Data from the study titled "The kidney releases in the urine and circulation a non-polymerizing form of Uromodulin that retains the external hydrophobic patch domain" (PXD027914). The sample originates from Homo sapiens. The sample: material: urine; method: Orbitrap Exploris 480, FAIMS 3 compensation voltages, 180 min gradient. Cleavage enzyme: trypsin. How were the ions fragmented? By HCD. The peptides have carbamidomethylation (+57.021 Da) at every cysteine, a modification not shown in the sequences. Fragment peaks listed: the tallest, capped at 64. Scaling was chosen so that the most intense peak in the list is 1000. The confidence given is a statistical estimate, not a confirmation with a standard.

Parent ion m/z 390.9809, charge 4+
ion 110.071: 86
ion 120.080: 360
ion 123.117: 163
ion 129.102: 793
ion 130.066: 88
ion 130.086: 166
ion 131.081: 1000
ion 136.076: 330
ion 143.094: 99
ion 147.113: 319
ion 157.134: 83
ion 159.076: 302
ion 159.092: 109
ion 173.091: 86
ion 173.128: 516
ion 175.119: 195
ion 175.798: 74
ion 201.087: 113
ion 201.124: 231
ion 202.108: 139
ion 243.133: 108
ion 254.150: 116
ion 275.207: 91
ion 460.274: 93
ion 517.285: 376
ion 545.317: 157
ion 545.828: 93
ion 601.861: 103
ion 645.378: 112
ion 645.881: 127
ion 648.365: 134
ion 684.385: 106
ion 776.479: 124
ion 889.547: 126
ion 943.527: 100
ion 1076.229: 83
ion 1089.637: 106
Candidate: ISASLAELKEIMKK
How sure: firm
PTMs: none
Formula: C69H125N17O21S
Theoretical neutral mass: 1559.8957 Da
Intensity explained: 43%
Taxon: Homo sapiens
Residues whose order the peaks leave open: I1-S2, A6-E7, E10-M12
Peak annotations:
ion 110.071: 86 ?
ion 120.080: 360 ?
ion 123.117: 163 ?
ion 129.102: 793 y1-18
ion 130.066: 88 ?
ion 130.086: 166 y1-17
ion 131.081: 1000 ?
ion 136.076: 330 ?
ion 143.094: 99 ?
ion 147.113: 319 y1
ion 157.134: 83 ?
ion 159.076: 302 ?
ion 159.092: 109 ?
ion 173.091: 86 ?
ion 173.128: 516 a2
ion 175.119: 195 ?
ion 175.798: 74 ?
ion 201.087: 113 ?
ion 201.124: 231 b2
ion 202.108: 139 ?
ion 243.133: 108 ?
ion 254.150: 116 b3-18
ion 275.207: 91 y2
ion 460.274: 93 ?
ion 517.285: 376 ?
ion 545.317: 157 y9^2+
ion 545.828: 93 ?
ion 601.861: 103 y10^2+
ion 645.378: 112 y11^2+
ion 645.881: 127 y11^2+ isotope
ion 648.365: 134 y5
ion 684.385: 106 ?
ion 776.479: 124 y6
ion 889.547: 126 y7
ion 943.527: 100 ?
ion 1076.229: 83 ?
ion 1089.637: 106 y9